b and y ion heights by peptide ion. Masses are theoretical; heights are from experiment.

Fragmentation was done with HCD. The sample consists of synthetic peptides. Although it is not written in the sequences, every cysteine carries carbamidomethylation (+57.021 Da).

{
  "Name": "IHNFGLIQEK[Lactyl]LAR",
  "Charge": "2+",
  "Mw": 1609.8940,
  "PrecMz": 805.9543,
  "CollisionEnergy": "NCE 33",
  "masses": [1360.758,251.150,1246.715,1099.647,365.193,749.412,929.541,816.457,1042.625,175.119,559.356,682.367,569.283,688.399,512.262,246.156,359.240,683.380,795.451,1252.668,923.510,1052.552,1497.817],
  "heights": [100,65,50,46,26,22,22,19,10,8,8,7,6,5,4,3,3,2,2,1,1,1,1],
  "annotation": ["y11","b2","y10","y9","b3","y12++","y7","y6","y8","y1","y4","b6","b5","y5","b4","y2","y3","b11++","b7","b10","b8","b9","y12"]
}

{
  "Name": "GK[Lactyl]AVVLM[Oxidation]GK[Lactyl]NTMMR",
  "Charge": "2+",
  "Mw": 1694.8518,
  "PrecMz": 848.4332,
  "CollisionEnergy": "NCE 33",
  "masses": [329.182,258.145,909.428,175.119,1268.616,1169.548,428.250,1056.464,1438.721,1158.619,1367.684,306.159,652.291,527.319,437.200,852.407,538.248],
  "heights": [100,59,50,34,32,27,25,22,14,10,8,8,8,8,7,6,5],
  "annotation": ["b3","b2","y7","y1","y10","y9","b4","y8","y12","b10","y11","y2","y5","b5","y3","y6","y4"]
}

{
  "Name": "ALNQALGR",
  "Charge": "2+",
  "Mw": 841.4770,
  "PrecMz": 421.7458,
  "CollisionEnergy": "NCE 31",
  "masses": [658.363,416.262,175.119,185.128,345.224,544.320,232.140,386.227,299.171,329.685,427.230,498.267,272.664,611.351,771.447],
  "heights": [100,64,37,33,33,28,19,9,8,6,3,3,2,1,1],
  "annotation": ["y6","y4","y1","b2","y3","y5","y2","y7++","b3","y6++","b4","b5","y5++","b6","y7"]
}

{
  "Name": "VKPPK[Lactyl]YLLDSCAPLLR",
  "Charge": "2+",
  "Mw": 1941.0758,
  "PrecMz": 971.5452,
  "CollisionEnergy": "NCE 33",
  "masses": [175.119,498.340,569.377,325.223],
  "heights": [100,37,22,13],
  "annotation": ["y1","y4","y5","b3"]
}

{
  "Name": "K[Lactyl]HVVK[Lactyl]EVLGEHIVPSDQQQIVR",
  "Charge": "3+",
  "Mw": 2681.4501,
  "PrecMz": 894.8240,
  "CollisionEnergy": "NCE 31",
  "masses": [1070.559,700.880,338.182,1169.627,757.422,437.251,806.956,1173.145,175.119,1263.694,535.783,964.546,1282.711,771.447,1123.611,1077.630,865.478,710.389,1020.542,1074.076,1605.834,803.421,1134.652,736.435,482.777,274.187,859.963,387.271,1419.770,909.497,1718.918,632.351,974.018,1241.674,585.317,1084.571,774.910,567.830,1548.813,1148.600,973.506,1612.906,1513.837,1400.753,956.512,219.129,1817.987],
  "heights": [100,79,69,39,23,22,19,18,14,14,13,12,10,10,10,9,7,7,6,5,5,4,4,3,3,3,3,3,2,2,1,1,1,1,1,1,1,1,1,1,1,1,1,1,1,1,1],
  "annotation": ["y9","b11++","b2","y10","b12++","b3","b13++","y20++","y1","b10","y9++","b7","y11","y6","y19++","b8","b6","y12++","b17++","y18++","y14","y14++","b9","b5","b7++","y2","y15++","y3","y12","y16++","y15","b10++","y17++","y21++","y10++","b18++","y13++","b9++","y13","b19++","y8","b13","b12","b11","b16++","b3++","y16"]
}

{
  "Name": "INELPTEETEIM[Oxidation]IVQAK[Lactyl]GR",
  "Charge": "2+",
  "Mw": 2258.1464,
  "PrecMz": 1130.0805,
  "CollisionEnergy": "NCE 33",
  "masses": [357.177,1789.900,228.134,631.352,730.421,990.540,1333.714,175.119,843.505,1103.624,503.294,432.257,232.140,1232.667,1692.847,1462.757,470.261,895.454,1591.800],
  "heights": [100,41,38,26,24,22,19,17,15,15,15,13,12,12,8,8,7,7,5],
  "annotation": ["b3","y15","b2","y5","y6","y8","y11","y1","y7","y9","y4","y3","y2","y10","y14","y12","b4","y15++","y13"]
}

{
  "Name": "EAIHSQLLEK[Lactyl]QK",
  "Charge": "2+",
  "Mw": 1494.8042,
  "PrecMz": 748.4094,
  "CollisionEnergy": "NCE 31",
  "masses": [591.828,147.113,1045.589,475.287,201.087,717.414,451.230,604.330,390.206,830.498,648.370,275.171,538.262,666.321,958.557,1021.531,892.489,779.405,1182.648,1349.706,683.888,1221.647,611.327,675.357],
  "heights": [100,56,55,45,33,31,30,27,22,22,19,19,18,17,14,12,12,11,10,8,6,6,3,2],
  "annotation": ["y9++","y1","y8","y3","b2","y5","b4","y4","b7++","y6","y10++","y2","b5","b6","y7","b9","b8","b7","y9","b11","y11++","b10","b10++","b11++"]
}

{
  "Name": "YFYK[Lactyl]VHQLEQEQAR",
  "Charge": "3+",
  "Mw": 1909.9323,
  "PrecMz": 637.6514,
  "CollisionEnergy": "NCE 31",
  "masses": [800.908,619.318,874.442,569.784,873.442,719.376,1138.560,1001.501,760.358,246.156,311.139,631.316,175.119,1237.628,503.257,833.399,374.215,640.819,576.298,474.202,868.918,773.387],
  "heights": [100,98,71,44,42,37,36,34,27,26,25,20,14,13,12,6,6,5,2,2,1,1],
  "annotation": ["y12++","y10++","y13++","y9++","y7","y11++","y9","y8","y6","y2","b2","y5","y1","y10","y4","b12++","y3","b9++","b8++","b3","b13++","b5"]
}

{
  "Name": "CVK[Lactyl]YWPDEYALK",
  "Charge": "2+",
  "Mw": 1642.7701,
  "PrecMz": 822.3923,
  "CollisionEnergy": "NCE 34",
  "masses": [835.420,1021.499,147.113,1184.562,1384.678,623.340,260.197,494.297,331.234],
  "heights": [100,58,45,31,29,17,13,12,9],
  "annotation": ["y7","y8","y1","y9","y10","y5","y2","y4","y3"]
}

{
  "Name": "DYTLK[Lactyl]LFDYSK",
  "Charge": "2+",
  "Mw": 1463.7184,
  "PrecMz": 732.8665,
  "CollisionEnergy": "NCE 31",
  "masses": [772.388,279.098,972.504,659.304,512.235,147.113,1085.588,397.208,380.145,234.145,693.345,1318.620,1186.635,675.353,486.755,493.229,616.298,953.498,806.429],
  "heights": [100,91,72,66,54,54,53,48,39,39,14,12,12,12,11,10,5,5,1],
  "annotation": ["y6","b2","y7","y5","y4","y1","y8","y3","b3","y2","b5","b10","y9","y10++","y7++","b4","b9++","b7","b6"]
}

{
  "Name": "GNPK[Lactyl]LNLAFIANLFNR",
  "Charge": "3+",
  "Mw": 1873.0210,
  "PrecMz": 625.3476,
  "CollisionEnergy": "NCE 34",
  "masses": [734.394,663.357,663.364,994.547,847.478,436.230,549.314,172.072,175.119,880.489,809.452,1065.584,696.367,1027.557,289.162,582.325,1405.795,1292.711,405.229,469.241,793.440,1178.668,348.687,440.748,269.124,851.986,275.161],
  "heights": [100,50,50,45,36,32,16,14,13,13,12,11,11,9,9,5,5,4,4,3,3,3,2,1,1,1,1],
  "annotation": ["y6","y5","b12++","y8","y7","y3","y4","b2","y1","b8","b7","y9","b6","b9","y2","b5","y12","y11","b7++","b4","b14++","y10","b6++","b8++","b3","y14++","y4++"]
}